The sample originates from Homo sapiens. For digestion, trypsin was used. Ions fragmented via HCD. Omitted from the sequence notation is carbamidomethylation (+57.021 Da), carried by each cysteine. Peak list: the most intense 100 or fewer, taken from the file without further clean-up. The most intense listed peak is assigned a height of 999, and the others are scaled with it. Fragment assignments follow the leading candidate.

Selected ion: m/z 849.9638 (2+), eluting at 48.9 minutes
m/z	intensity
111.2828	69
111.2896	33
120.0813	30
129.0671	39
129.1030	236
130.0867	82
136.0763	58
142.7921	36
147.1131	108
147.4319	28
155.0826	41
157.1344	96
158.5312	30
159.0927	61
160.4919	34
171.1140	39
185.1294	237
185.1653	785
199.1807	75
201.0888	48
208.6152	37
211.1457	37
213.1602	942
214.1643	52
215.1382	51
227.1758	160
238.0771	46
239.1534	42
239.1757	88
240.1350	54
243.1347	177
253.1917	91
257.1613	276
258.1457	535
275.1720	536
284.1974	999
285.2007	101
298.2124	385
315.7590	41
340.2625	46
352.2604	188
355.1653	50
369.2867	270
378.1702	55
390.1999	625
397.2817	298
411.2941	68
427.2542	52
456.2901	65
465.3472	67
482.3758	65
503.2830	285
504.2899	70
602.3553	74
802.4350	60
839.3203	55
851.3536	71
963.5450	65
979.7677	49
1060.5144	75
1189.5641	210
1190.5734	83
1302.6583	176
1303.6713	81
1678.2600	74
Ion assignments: 147.1131 (y1), 275.1720 (y2), 390.1999 (y3), 503.2830 (y4), 602.3553 (y5), 802.4350 (y7), 1060.5144 (y9), 1189.5641 (y10), 213.1602 (b2), 284.1974 (b3), 397.2817 (b4), 129.1030 (y1-H2O), 130.0867 (y1-NH3), 257.1613 (y2-H2O), 258.1457 (y2-NH3), 185.1653 (a2), 369.2867 (a4), 157.1344 (int AL-CO), 171.1140 (int VA), 185.1294 (int AL), 199.1807 (int LL-CO), 201.0888 (int EA), 215.1382 (int LE-CO), 227.1758 (int LL), 243.1347 (int LE), 298.2124 (int ALL), 427.2542 (int ALLE), 214.1643 (b2 iso1), 285.2007 (b3 iso1), 504.2899 (y4 iso1), 1190.5734 (y10 iso1)
Peptide: LVALLEEEAEVIN[+0.9840]QK (99%)
Modified residues: deamidation on N13
Chemical formula: C75H127N17O27
Calculated monoisotopic mass: 1697.9087 Da
Mass error: +2.5 ppm
Explained intensity: 79%
Bond coverage: 11 of 14
Source protein: Bcl-2-like protein 12 (BCL2L12, Q9HB09)
Precursor neutral mass: 1697.913 Da